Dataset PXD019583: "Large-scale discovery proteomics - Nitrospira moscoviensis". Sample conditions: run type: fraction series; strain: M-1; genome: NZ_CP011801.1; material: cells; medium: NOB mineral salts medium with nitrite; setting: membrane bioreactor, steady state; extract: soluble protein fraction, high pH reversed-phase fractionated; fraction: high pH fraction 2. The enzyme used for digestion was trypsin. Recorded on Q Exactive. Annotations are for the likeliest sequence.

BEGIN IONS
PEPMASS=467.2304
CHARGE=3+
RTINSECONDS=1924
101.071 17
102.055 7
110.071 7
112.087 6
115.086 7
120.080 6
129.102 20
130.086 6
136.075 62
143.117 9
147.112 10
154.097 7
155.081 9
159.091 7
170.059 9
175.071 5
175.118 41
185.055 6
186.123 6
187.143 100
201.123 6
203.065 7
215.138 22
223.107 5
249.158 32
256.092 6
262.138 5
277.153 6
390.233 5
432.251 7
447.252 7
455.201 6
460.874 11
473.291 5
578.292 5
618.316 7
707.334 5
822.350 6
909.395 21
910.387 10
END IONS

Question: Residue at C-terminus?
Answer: Lysine, written K.

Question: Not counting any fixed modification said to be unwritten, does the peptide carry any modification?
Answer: No, none.

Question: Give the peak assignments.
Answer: 147.11: y1 +K, 262.14: y2 +D, 390.23: y3 +K, 447.25: y4 +G, 578.29: y5 +M, 707.33: y6 +E, 909.40: y8 +SD, 455.20: y8^2+, 215.14: b2 +TI, 129.10: y1-H2O, 130.09: y1-NH3, 187.14: a2, 175.07: int. SD-CO, 185.06: int. SD-H2O, 186.12: int. GK, 203.07: int. SD, 249.16: int. LY-CO, 277.15: int. LY, 102.06: immonium E, 136.08: immonium Y

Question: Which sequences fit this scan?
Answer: TILYSDEMGKDK, 99%

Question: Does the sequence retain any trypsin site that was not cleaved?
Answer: 1: after K10.

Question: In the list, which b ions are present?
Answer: b2.

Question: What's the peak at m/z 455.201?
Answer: For m/z 455.201, the assignment is y8^2+: the last 8 residues (SDEMGKDK), charge 2+.